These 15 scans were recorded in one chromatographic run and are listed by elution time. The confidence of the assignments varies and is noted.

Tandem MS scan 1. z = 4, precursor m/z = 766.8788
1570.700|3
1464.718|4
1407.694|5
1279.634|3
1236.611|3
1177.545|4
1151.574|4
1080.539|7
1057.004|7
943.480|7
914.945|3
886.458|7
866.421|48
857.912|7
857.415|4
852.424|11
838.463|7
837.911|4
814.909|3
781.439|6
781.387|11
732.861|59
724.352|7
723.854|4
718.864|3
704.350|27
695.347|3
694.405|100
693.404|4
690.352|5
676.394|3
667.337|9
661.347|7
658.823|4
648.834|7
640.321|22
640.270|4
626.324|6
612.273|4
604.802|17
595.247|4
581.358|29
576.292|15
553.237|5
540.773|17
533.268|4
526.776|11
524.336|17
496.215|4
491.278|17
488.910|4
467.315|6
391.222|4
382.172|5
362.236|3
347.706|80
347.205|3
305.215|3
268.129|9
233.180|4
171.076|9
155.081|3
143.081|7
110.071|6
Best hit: unidentified

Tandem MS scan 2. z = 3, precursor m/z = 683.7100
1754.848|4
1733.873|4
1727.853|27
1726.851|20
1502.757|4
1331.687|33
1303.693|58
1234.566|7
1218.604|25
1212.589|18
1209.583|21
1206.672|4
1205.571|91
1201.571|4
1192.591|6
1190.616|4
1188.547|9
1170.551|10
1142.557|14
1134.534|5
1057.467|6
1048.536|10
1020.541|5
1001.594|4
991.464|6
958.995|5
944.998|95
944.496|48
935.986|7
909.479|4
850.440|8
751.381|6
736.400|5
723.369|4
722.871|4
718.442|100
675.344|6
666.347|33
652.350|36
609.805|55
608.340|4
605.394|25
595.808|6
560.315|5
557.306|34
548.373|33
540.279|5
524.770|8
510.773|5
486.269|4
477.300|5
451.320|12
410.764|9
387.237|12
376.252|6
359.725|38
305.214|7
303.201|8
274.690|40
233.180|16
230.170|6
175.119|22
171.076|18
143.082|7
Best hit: (+304.21)-GERGEAGSP(+15.99)GIP(+15.99)GPK(+304.21)
Conf.: 40%
Runners-up: other [60%]
Assignments:
ion	m/z
y2²⁺	274.690
y3²⁺	303.201
intact tag	305.214
y4²⁺	359.725
y1	451.320
b8²⁺	524.770
y2	548.373
y3	605.394
b10²⁺	609.805
b11²⁺	666.347
y4	718.442
b12²⁺	722.871
b12²⁺ iso1	723.369
b13²⁺	751.381
y7	1001.594
a8	1020.541
b8	1048.536
a10	1190.616
b10-NH3	1201.571
b10	1218.604
a11	1303.693
b11	1331.687

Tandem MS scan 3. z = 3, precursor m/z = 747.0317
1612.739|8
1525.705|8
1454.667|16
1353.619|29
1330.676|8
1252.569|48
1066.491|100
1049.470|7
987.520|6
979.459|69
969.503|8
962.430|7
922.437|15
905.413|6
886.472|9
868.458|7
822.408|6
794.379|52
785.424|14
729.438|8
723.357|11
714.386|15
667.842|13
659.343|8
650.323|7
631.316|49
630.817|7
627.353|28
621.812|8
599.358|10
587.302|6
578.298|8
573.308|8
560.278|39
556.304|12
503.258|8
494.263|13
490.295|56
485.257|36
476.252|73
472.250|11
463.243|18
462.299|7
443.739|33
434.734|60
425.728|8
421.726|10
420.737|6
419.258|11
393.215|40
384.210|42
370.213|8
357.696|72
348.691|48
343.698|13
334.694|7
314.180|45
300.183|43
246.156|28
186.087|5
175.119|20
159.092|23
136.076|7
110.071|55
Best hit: (+304.21)-NAHSATTWSGQYAGGAEAR
Conf.: 75%
Runners-up: other [25%]
Assignments:
ion	m/z
imm(H)	110.071
imm(Y)	136.076
imm(W)	159.092
y1	175.119
internal GQ	186.087
y2	246.156
b3²⁺	314.180
b4-H2O²⁺	348.691
b4²⁺	357.696
b5-H2O²⁺	384.210
b5²⁺	393.215
b1	419.258
b6-H2O²⁺	434.734
b6²⁺	443.739
a2	462.299
b7-H2O²⁺	485.257
b2	490.295
b7²⁺	494.263
y5	503.258
y6	560.278
b8-H2O²⁺	578.298
b8²⁺	587.302
a3	599.358
b9-H2O²⁺	621.812
b3	627.353
b9²⁺	630.817
y7	631.316
b10-H2O²⁺	650.323
b4	714.386
b11²⁺	723.357
b5	785.424
y8	794.379
b6-H2O	868.458
b6	886.472
y9-NH3	905.413
y9	922.437
y10-NH3	962.430
b7-H2O	969.503
y10	979.459
b7	987.520
y11-NH3	1049.470
y11	1066.491
y12	1252.569
y13	1353.619
y14	1454.667
y15	1525.705
y16	1612.739

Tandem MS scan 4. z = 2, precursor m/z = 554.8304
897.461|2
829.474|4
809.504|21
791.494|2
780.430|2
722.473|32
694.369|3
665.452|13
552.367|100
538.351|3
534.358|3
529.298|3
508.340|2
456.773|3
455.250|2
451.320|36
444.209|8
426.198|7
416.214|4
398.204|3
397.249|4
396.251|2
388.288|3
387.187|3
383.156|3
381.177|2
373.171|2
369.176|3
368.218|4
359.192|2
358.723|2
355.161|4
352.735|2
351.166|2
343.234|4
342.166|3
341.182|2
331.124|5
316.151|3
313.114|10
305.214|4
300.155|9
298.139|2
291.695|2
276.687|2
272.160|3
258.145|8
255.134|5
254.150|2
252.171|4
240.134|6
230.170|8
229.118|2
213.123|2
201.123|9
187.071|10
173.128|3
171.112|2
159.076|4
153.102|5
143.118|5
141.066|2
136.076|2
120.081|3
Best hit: ADLSGITK(+304.21)
Conf.: 99%
Molecular formula: C42[13C]7H86N10[15N]2O16; Calculated monoisotopic mass: 1107.6460 Da; Matched intensity: 74%
Assignments:
ion	m/z
internal GI-CO	143.118
a2	159.076
internal GI	171.112
internal LS-CO	173.128
b2	187.071
internal LS	201.123
internal DL	229.118
internal LSG-H2O	240.134
internal LSG	258.145
a3	272.160
internal DLS-H2O	298.139
b3	300.155
intact tag	305.214
internal DLS	316.151
y4-H2O²⁺	352.735
a4	359.192
b4-H2O	369.176
internal DLSG	373.171
b4	387.187
y5-H2O²⁺	396.251
a5	416.214
b5-H2O	426.198
b5	444.209
y1	451.320
y2-H2O	534.358
y2	552.367
y3	665.452
y4	722.473
y5-H2O	791.494
y5	809.504

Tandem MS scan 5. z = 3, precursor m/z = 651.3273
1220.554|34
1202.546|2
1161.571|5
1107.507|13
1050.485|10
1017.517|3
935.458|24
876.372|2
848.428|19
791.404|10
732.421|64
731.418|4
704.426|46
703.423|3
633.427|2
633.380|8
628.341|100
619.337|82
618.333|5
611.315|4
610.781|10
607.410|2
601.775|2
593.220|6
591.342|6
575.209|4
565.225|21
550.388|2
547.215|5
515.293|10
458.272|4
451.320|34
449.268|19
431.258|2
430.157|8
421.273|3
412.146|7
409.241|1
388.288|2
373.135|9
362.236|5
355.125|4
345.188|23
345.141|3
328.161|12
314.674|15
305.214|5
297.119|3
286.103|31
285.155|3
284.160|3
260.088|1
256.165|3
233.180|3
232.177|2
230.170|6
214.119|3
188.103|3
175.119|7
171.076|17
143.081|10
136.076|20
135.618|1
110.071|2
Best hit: (+304.21)-GSP(+15.99)GIP(+15.99)GDSGYP(+15.99)GLP(+15.99)GR
Conf.: 75%
Runners-up: other [25%]
Assignments:
ion	m/z
imm(Y)	136.076
internal P(+15.99)G-CO	143.081
internal P(+15.99)G	171.076
y1	175.119
internal GDS	260.088
internal P(+15.99)GI	284.160
internal P(+15.99)GD	286.103
intact tag	305.214
y6²⁺	314.674
y3-NH3	328.161
y3	345.188
b1	362.236
internal P(+15.99)GDS	373.135
a2	421.273
internal P(+15.99)GDSG	430.157
b2-H2O	431.258
b2	449.268
y4	458.272
y5	515.293
a4	591.342
internal P(+15.99)GDSGY	593.220
y12-H2O²⁺	601.775
y12²⁺	610.781
y6-NH3	611.315
b4	619.337
y6	628.341
a5	704.426
b5	732.421
y7	791.404
y8	848.428
y9	935.458
b8	1017.517
y10	1050.485
y11	1107.507
b10	1161.571
y12-H2O	1202.546
y12	1220.554

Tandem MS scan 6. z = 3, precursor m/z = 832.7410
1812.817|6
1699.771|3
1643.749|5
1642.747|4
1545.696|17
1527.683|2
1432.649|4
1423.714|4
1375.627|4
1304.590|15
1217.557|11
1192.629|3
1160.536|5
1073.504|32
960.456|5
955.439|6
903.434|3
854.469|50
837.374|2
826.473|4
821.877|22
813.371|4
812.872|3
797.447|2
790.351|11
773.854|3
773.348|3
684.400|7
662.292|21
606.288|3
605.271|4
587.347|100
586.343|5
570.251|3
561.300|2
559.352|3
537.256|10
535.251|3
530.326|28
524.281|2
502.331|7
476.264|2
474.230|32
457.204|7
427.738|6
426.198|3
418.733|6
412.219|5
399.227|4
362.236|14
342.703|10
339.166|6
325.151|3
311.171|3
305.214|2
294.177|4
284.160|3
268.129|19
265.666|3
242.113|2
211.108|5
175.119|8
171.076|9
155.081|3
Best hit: (+304.21)-GPAGPP(+15.99)GPP(+15.99)GASGSP(+15.99)GLQGMP(+15.99)GER
Conf.: 75%
Runners-up: other [25%]
Assignments:
ion	m/z
internal GP	155.081
internal P(+15.99)G	171.076
y1	175.119
internal PP(+15.99)	211.108
internal P(+15.99)GA	242.113
internal GPP(+15.99)	268.129
internal P(+15.99)GL	284.160
intact tag	305.214
internal GPP(+15.99)G	325.151
internal AGPP(+15.99)	339.166
b1	362.236
internal P(+15.99)GLQ	412.219
internal PP(+15.99)GAS	426.198
y4-NH3	457.204
y4	474.230
a3	502.331
b3	530.326
internal PP(+15.99)GPP(+15.99)G	535.251
y10²⁺	537.256
a4	559.352
b4	587.347
y5	605.271
y6	662.292
b5	684.400
y16²⁺	773.348
y16²⁺ iso1	773.854
y7	790.351
b6	797.447
y17-H2O²⁺	812.872
y17-NH3²⁺	813.371
y17²⁺	821.877
a7	826.473
b7	854.469
y8	903.434
y20²⁺	955.439
y9	960.456
y10	1073.504
y11	1160.536
b11	1192.629
y12	1217.557
y13	1304.590
y14	1375.627
b14	1423.714
y15	1432.649
y16-H2O	1527.683
y16	1545.696
y17	1642.747
y17 iso1	1643.749
y18	1699.771
y19	1812.817

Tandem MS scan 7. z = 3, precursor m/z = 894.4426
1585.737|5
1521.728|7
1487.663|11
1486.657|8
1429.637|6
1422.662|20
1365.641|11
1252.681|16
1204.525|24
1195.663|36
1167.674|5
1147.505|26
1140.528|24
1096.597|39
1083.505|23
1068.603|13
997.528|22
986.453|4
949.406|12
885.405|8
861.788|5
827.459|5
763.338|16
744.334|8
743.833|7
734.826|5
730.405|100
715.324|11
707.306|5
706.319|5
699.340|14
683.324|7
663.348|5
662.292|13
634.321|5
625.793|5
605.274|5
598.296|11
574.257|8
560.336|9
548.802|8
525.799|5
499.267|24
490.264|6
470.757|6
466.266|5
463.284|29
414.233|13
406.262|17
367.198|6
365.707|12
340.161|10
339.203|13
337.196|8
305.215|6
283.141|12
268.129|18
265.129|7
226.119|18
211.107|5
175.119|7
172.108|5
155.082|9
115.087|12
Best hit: (+304.21)-TGPP(+15.99)GPP(+15.99)GVVGPQGPTGETGPM(+15.99)GER
Conf.: 50%
Runners-up: (+304.21)-TGPP(+15.99)GPP(+15.99)GVVGPQGPTGETGP(+15.99)MGER [20%]; other [30%]
Assignments for the first candidate:
ion	m/z
internal GP	155.082
y1	175.119
internal PP(+15.99)	211.107
internal PQ	226.119
internal GPP(+15.99)	268.129
internal GPQ	283.141
intact tag	305.215
internal GPQG	340.161
internal PP(+15.99)GV	367.198
b1	406.262
b2	463.284
internal PP(+15.99)GVV	466.266
b3	560.336
y11²⁺	574.257
y6-CH4SO	598.296
y5	605.274
y6	662.292
y14-CH4SO²⁺	683.324
y7-CH4SO	699.340
y14-H2O²⁺	706.319
y14²⁺	715.324
b5	730.405
y15-H2O²⁺	734.826
y15²⁺	743.833
y15²⁺ iso1	744.334
y7	763.338
b6	827.459
y9-CH4SO	885.405
y9	949.406
y10-CH4SO	986.453
b8	997.528
a9	1068.603
y11-CH4SO	1083.505
b9	1096.597
y12-CH4SO	1140.528
y11	1147.505
a10	1167.674
b10	1195.663
y12	1204.525
b11	1252.681
y14-CH4SO	1365.641
y15-CH4SO	1422.662
y14	1429.637
y15	1486.657
y15 iso1	1487.663
y16-CH4SO	1521.728
y16	1585.737

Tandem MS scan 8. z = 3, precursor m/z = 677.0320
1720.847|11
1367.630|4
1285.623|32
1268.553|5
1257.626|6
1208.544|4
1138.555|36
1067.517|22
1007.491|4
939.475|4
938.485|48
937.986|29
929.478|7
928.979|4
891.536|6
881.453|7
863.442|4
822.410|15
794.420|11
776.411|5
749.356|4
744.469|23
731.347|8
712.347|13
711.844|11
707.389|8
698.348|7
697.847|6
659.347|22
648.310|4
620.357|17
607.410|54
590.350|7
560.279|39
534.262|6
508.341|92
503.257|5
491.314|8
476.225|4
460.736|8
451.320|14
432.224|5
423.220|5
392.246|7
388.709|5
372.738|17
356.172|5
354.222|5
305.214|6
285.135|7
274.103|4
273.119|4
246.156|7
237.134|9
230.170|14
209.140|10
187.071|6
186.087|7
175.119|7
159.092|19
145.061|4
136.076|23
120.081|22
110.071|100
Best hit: (+304.21)-SVESSSGEAFHVGK(+304.21)
Conf.: 99%
Molecular formula: C76[13C]14H143N19[15N]4O29; Calculated monoisotopic mass: 2028.0773 Da; Matched intensity: 61%
Assignments:
ion	m/z
imm(H)	110.071
imm(F)	120.081
internal SG	145.061
internal GE	187.071
internal HV-CO	209.140
internal HV	237.134
internal SGE	274.103
internal FH	285.135
intact tag	305.214
internal AFH	356.172
y4²⁺	372.738
b1	392.246
y1	451.320
b2	491.314
y2	508.341
y3	607.410
b3	620.357
b4	707.389
b11²⁺	711.844
b11²⁺ iso1	712.347
y4	744.469
b5-H2O	776.411
b5	794.420
b6-H2O	863.442
b6	881.453
y5	891.536
b8	1067.517
b9	1138.555
a10	1257.626
b10	1285.623

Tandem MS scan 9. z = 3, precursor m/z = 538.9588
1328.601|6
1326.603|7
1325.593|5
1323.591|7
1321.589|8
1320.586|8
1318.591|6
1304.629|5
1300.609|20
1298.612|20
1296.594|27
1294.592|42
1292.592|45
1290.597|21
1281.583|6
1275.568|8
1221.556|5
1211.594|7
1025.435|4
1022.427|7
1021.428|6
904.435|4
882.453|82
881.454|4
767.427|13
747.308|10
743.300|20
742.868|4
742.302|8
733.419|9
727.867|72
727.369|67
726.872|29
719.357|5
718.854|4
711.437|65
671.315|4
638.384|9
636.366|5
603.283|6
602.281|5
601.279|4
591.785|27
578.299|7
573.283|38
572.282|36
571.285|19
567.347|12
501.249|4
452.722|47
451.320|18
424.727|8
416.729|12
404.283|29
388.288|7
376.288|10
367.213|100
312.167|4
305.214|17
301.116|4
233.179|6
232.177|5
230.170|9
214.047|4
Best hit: unidentified

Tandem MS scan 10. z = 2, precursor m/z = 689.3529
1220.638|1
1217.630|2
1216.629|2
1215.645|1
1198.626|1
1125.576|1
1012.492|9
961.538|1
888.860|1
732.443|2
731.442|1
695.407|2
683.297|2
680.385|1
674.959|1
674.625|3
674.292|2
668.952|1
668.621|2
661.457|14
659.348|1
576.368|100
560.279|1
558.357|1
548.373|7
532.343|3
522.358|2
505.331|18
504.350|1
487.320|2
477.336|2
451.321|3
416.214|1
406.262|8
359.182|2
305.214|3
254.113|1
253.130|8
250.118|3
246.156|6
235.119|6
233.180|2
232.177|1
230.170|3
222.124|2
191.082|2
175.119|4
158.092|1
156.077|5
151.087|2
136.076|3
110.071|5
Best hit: (+304.21)-NLYSDDIPH
Conf.: 70%
Runners-up: other [30%]
Assignments:
ion	m/z
imm(H)	110.071
imm(Y)	136.076
y1	156.077
y2-H2O	235.119
y2	253.130
intact tag	305.214
a2	504.350
b2	532.343
y6	683.297
b3	695.407
b6	1012.492
b7	1125.576

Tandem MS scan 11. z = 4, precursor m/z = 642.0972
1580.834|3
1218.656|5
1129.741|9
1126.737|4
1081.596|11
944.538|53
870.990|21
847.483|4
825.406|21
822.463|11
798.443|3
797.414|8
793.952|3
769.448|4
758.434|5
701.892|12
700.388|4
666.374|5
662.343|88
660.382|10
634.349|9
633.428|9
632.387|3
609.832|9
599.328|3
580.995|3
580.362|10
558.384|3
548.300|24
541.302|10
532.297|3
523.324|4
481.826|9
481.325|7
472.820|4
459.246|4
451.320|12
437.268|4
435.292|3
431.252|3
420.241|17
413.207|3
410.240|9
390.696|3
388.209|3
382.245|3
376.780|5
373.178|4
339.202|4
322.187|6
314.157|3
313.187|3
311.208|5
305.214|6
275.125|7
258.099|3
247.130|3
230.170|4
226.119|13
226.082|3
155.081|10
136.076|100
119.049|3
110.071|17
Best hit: (+304.21)-DQNYPGAIAIHHPN(-17.03)VAEK(+304.21)
Conf.: 70%
Runners-up: other [30%]
Assignments:
ion	m/z
imm(H)	110.071
imm(Y)	136.076
internal PG	155.081
internal PGA	226.119
internal HH-CO	247.130
internal HH	275.125
intact tag	305.214
internal GAIA	313.187
internal AIH	322.187
internal PGAI	339.202
internal IHH	388.209
internal PGAIA	410.240
b1	420.241
y1	451.320
internal AIHH	459.246
internal PGAIAI	523.324
y7-H2O²⁺	532.297
y7²⁺	541.302
b2	548.300
y2	580.362
y14³⁺	580.995
y8²⁺	609.832
a3	634.349
b3	662.343
y9²⁺	666.374
y10²⁺	701.892
y11²⁺	758.434
y12²⁺	793.952
a4	797.414
y13²⁺	822.463
b4	825.406
y5	847.483
y14²⁺	870.990
y6	944.538
y7	1081.596
y8	1218.656

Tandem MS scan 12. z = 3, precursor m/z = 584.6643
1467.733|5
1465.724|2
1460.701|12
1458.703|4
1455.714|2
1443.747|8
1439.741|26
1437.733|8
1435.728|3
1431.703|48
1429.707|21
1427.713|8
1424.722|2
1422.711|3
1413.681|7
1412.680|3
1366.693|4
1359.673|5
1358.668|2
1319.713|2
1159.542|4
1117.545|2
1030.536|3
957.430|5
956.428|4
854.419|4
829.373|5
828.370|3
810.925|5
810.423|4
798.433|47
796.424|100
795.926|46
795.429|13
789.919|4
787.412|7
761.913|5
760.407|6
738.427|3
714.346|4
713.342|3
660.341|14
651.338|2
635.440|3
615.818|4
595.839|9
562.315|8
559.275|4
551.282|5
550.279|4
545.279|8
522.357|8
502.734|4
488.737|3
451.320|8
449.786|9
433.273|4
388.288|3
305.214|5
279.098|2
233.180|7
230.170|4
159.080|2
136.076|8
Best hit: not identified

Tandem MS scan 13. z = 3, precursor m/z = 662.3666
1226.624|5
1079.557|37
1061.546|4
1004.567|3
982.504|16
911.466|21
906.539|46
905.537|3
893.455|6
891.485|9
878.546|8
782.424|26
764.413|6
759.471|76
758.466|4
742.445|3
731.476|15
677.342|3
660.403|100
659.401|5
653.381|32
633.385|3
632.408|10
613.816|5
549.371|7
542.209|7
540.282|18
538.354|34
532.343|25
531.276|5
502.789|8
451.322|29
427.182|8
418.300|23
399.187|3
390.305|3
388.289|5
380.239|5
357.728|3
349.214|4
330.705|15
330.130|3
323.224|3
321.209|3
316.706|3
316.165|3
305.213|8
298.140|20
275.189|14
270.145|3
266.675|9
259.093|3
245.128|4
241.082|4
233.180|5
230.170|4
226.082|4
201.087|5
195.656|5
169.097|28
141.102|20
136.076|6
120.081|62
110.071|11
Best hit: (+304.21)-INQVFPAEEDSK(+304.21)
Conf.: 99%
Molecular formula: C76[13C]14H143N17[15N]4O28; Calculated monoisotopic mass: 1984.0763 Da; Matched intensity: 83%
Assignments:
ion	m/z
imm(F)	120.081
internal PA-CO	141.102
internal PA	169.097
internal AE	201.087
internal EE-H2O	241.082
internal FP	245.128
internal EE	259.093
internal PAE	298.140
intact tag	305.213
internal FPA	316.165
internal AEE	330.130
a1	390.305
b1	418.300
internal PAEE	427.182
y1	451.322
y7-H2O²⁺	531.276
b2	532.343
y2	538.354
y7²⁺	540.282
internal PAEED	542.209
y8²⁺	613.816
a3	632.408
y3	653.381
b3	660.403
a4	731.476
b4-NH3	742.445
b4	759.471
y4-H2O	764.413
y4	782.424
a5	878.546
y5-H2O	893.455
b5	906.539
y5	911.466
y6	982.504
y7-H2O	1061.546
y7	1079.557
y8	1226.624

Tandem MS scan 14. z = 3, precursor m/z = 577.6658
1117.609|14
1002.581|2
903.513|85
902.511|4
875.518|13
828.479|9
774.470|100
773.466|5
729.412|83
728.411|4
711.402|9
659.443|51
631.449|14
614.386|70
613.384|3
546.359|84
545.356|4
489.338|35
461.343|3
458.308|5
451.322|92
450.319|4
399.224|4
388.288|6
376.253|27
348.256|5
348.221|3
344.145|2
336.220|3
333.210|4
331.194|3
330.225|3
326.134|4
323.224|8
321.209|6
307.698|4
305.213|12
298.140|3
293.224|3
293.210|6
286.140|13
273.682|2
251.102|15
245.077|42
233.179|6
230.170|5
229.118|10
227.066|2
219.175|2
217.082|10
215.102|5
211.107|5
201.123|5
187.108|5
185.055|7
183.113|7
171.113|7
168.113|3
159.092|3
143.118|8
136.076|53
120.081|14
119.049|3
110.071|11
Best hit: (+304.21)-ALGLN(+0.98)EVDYK(+304.21)
Conf.: 99%
Molecular formula: C66[13C]14H129N13[15N]4O24; Calculated monoisotopic mass: 1729.9747 Da; Matched intensity: 85%
Assignments:
ion	m/z
imm(Y)	136.076
internal LG-CO	143.118
internal LG	171.113
internal VD-CO	187.108
internal LN(+0.98)-CO	201.123
internal VD	215.102
internal N(+0.98)E-CO	217.082
internal N(+0.98)E-H2O	227.066
internal LN(+0.98)	229.118
internal N(+0.98)E	245.077
internal GLN(+0.98)	286.140
intact tag	305.213
y2²⁺	307.698
internal N(+0.98)EV-H2O	326.134
internal N(+0.98)EV	344.145
a1	348.256
b1	376.253
internal LGLN(+0.98)	399.224
y1	451.322
a2	461.343
b2	489.338
b3	546.359
y2	614.386
a4	631.449
b4	659.443
y3-H2O	711.402
y3	729.412
b5	774.470
y4	828.479
a6	875.518
b6	903.513
b7	1002.581
b8	1117.609

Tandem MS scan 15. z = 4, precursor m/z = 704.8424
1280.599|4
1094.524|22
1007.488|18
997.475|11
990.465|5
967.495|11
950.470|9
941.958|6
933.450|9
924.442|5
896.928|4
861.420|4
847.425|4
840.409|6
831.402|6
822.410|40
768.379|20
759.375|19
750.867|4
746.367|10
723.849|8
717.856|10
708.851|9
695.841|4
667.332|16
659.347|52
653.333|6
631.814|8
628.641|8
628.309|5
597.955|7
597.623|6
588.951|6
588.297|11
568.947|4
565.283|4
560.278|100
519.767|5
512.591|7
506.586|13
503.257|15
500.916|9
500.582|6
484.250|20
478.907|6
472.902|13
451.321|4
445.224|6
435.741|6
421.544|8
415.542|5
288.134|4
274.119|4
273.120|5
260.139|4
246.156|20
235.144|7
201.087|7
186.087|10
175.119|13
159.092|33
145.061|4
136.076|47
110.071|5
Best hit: (+304.21)-NNYRN(+0.98)AHSATTWSGQYVGGAEAR as its M+1 isotope
Conf.: 50%
Runners-up: (+304.21)-N(+0.98)NYRNAHSATTWSGQYVGGAEAR as its M+1 isotope [30%]; (+304.21)-NN(+0.98)YRNAHSATTWSGQYVGGAEAR as its M+1 isotope [10%]
Assignments for the first candidate:
ion	m/z
imm(H)	110.071
imm(Y)	136.076
internal SG	145.061
imm(W)	159.092
y1	175.119
internal GQ	186.087
internal AE	201.087
y2	246.156
internal TW-CO	260.139
internal SGQ	273.120
internal WS	274.119
internal TW	288.134
b8³⁺	421.544
b9³⁺	445.224
b10³⁺	478.907
b5²⁺	484.250
y5	503.257
b11³⁺	512.591
b6²⁺	519.767
y6	560.278
b7²⁺	588.297
b8²⁺	631.814
y7	659.347
b9²⁺	667.332
b10-H2O²⁺	708.851
b10²⁺	717.856
b11-H2O²⁺	759.375
b11²⁺	768.379
y8	822.410
b12²⁺	861.420
b14-H2O²⁺	924.442
b14²⁺	933.450
y9	950.470
b5	967.495
y10-NH3	990.465
b15²⁺	997.475
y10	1007.488
y11	1094.524
y12	1280.599

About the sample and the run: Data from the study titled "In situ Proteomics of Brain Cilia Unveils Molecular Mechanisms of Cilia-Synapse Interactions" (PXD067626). Species of origin: Mus musculus. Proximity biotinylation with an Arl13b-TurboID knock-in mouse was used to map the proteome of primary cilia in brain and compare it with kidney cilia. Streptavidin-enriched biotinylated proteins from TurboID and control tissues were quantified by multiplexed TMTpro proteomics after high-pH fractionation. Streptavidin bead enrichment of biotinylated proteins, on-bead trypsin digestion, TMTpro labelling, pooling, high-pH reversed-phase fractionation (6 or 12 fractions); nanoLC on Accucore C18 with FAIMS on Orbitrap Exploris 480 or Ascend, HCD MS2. Conditions of this sample: extract: streptavidin-enriched biotinylated proteins; fraction: fraction 4. The peptides result from digestion with trypsin. Fragmentation was done with HCD.